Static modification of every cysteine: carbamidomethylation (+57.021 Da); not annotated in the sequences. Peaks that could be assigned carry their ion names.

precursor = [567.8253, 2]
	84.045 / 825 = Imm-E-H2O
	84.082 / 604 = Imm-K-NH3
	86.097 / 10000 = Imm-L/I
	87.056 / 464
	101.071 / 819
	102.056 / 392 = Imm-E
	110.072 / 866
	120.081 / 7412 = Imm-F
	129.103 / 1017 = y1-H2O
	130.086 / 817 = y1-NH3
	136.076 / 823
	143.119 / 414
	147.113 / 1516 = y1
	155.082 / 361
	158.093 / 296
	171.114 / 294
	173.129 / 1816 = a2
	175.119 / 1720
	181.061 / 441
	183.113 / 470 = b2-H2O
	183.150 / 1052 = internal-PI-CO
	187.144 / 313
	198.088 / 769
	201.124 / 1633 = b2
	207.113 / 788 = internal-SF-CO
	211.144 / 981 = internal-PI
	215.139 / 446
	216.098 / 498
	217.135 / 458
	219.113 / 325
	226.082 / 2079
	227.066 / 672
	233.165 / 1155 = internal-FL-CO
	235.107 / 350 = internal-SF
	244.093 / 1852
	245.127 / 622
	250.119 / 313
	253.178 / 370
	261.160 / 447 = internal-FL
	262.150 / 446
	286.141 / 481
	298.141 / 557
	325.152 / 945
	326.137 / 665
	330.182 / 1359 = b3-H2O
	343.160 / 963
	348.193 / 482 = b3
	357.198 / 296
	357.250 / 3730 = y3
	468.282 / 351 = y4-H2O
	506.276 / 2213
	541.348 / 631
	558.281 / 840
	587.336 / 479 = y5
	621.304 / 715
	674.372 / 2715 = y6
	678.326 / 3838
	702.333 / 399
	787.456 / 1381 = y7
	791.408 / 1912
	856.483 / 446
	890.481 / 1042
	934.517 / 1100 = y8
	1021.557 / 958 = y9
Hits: {"LSFLSTEPIK": "firm, 99%"}
Modified residues: none | Molecular formula: C53H87N11O16 | Monoisotopic mass: 1133.6332 Da | Error: +2.5 ppm | Source protein: Dihydroxyacetone phosphate acyltransferase (acl-7, G5EFP8) | Protein positions: 616-625 | Taxon: Caenorhabditis elegans | Observed mass: 1133.636 Da | Order not shown by the fragments: T6-E7, P8-I9

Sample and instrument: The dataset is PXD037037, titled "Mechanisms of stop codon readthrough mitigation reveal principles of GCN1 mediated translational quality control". Species listed for the study: Caenorhabditis elegans and Homo sapiens. Proteins were digested with trypsin. For these measurements the instrument was Q Exactive HF and fragmentation was done by HCD.